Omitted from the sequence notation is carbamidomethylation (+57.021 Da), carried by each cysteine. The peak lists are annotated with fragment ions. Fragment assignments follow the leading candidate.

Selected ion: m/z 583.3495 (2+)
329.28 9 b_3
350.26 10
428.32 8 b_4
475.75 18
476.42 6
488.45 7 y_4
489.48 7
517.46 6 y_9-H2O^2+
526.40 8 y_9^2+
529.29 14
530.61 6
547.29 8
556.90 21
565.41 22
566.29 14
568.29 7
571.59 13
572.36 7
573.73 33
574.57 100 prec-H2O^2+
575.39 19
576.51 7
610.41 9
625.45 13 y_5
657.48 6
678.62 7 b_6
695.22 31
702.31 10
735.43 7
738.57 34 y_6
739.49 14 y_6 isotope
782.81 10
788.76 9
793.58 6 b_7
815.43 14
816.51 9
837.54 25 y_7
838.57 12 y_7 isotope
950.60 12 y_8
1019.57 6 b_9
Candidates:
- NTLVIHDLLK [very high, 99%]
Mods: none; Precursor error: -1.9 ppm; Bond coverage: 8 of 9

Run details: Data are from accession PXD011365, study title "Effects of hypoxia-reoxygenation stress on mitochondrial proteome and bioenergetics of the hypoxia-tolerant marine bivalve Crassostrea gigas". Organism(s): Magallana gigas. The sample: material: gill mitochondria; extract: phosphoprotein-enriched mitochondrial proteins. Protein digestion was performed with trypsin. Fragment masses are of low resolution, good to about 0.5 m/z.